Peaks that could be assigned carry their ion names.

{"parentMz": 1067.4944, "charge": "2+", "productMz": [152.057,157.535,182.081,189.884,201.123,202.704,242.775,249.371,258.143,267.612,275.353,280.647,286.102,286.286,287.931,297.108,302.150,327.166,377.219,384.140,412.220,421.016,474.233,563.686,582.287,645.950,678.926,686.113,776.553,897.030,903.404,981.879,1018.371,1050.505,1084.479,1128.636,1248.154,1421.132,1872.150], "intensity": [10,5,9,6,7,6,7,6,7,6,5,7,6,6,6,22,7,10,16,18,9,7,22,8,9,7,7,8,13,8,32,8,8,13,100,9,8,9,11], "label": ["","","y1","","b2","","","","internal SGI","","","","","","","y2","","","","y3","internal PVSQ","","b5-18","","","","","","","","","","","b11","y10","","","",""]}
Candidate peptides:
1) SIFSGIGSTAEPVSQSTTSDY (fairly high)
Modifications: none
Chemical formula: C91H140N22O37
Calculated mass: 2132.9750 Da
Precursor error: -0.3 ppm
Explained intensity: 44%
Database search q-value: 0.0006
From protein: Protein LYRIC (Mtdh, Q80WJ7)
Position in protein: 341-361
Observed mass: 2132.974 Da

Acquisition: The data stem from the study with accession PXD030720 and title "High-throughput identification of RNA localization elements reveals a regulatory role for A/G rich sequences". Species sampled: Mus musculus. Sample conditions: material: RNA pull-down eluate from differentiated neuronal cell lysate; extract: desthiobiotinylated RNA affinity purification. The digest was prepared with trypsin. Run on Q Exactive HF. The software merged each recognised isotope cluster into one peak at charge 1.